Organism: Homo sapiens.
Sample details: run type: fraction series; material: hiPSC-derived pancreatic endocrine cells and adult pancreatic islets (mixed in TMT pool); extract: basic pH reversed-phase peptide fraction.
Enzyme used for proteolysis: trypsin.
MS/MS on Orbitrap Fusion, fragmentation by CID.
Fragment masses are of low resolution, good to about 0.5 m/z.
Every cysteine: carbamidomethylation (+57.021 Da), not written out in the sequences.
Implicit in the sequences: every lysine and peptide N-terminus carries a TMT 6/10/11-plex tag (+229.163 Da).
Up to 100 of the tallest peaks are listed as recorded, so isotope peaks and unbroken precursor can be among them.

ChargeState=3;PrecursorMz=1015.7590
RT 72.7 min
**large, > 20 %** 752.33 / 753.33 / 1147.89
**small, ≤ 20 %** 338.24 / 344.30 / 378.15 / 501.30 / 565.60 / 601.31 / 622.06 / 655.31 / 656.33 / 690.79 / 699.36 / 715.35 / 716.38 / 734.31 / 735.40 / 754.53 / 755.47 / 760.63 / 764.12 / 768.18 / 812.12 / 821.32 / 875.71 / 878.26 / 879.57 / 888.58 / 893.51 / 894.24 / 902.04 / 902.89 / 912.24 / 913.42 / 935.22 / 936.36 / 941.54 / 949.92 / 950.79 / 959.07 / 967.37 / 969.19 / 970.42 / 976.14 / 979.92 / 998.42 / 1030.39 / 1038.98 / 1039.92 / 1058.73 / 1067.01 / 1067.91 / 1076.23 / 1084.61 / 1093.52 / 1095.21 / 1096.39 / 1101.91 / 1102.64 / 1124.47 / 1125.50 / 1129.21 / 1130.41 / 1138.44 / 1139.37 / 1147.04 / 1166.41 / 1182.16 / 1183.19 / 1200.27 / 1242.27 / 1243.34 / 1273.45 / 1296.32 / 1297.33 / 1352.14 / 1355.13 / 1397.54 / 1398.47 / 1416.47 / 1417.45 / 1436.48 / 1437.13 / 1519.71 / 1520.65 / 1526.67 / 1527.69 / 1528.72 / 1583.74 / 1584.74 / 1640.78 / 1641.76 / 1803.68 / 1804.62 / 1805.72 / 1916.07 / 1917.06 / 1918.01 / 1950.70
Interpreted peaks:
y2 338.24
y5 655.31
y6 752.33
y7 912.24
y8 969.19
y9 1129.21
y10 1242.27
y13 1519.71
y17 1950.70
y19(2+) 1084.61
b1 344.30
b3 601.31
b4 715.35
b5 878.26
b6 935.22
b9 1296.32
b10 1397.54
b11 1526.67
b13(2+) 821.32
b14 1803.68
b15(2+) 959.07
b16(2+) 1038.98
b18(2+) 1147.89
y6-H2O 734.31
b18-H2O(2+) 1138.44
y5+i 656.33
b4+i 716.38
y6+i 753.33
y7+i 913.42
y10+i 1243.34
b9+i 1297.33
b10+i 1398.47
b11+i 1527.69
b14+i 1804.62
Likeliest peptide: NPCNYGCSNTEGGYLCGCPPGYYR
Assignment confidence: confident
Mods: only the fixed ones
Molecular formula: C125[13C]4H186N35[15N]O42S4
Calculated mass: 3044.2513 Da
Precursor mass error: +1.3 ppm
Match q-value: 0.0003
From protein: Fibrillin-2 (FBN2, P35556)
Residues: 2704-2727
Species: Homo sapiens